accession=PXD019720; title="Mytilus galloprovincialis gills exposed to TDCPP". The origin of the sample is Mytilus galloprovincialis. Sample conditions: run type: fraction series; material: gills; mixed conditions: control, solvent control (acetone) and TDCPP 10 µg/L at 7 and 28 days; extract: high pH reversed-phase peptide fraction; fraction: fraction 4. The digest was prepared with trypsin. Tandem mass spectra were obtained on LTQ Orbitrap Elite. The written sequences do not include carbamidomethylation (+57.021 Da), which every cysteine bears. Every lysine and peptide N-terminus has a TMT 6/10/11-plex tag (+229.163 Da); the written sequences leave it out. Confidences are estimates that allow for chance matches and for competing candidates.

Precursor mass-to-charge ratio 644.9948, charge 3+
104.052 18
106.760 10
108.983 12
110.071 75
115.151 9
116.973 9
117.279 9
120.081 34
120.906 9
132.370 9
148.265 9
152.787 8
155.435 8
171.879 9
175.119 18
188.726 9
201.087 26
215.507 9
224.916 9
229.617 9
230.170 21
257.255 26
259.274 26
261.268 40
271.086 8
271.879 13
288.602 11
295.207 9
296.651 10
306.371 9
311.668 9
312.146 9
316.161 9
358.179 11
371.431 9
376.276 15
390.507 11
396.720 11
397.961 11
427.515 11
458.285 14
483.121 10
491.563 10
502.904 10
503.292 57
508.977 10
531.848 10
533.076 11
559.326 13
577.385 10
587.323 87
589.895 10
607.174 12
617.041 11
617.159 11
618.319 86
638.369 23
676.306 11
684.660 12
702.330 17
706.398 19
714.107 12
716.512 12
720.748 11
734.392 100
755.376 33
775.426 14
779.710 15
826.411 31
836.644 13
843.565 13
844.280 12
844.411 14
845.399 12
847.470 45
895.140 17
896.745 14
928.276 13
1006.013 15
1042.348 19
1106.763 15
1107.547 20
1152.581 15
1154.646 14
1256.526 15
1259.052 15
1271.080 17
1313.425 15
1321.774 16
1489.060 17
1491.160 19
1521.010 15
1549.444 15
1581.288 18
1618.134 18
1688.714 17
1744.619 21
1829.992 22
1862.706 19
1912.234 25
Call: DLEFIMEAHN[Deamidated]GLSAR, 0.99
PTMs: deamidation on N10 | Error: +0.6 ppm | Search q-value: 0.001 | From protein: phosphoenolpyruvate mutase (MGAL_10B037203, A0A8B6HP01) | Protein positions: 53-67 | Organism: Mytilus galloprovincialis | Residues the ladder does not order: D1-L2, M6-E7, G11-S13
Assigned peaks: 104.052 (imm(M)) | 110.071 (imm(H)) | 120.081 (imm(F)) | 175.119 (y1) | 230.170 (intact tag) | 316.161 (y3-NH3) | 458.285 (b2) | 503.292 (y5) | 559.326 (a3) | 587.323 (b3) | 618.319 (y6) | 706.398 (a4) | 734.392 (b4) | 755.376 (y7) | 826.411 (y8) | 844.411 (b13^2) | 847.470 (b5) | 1107.547 (b7)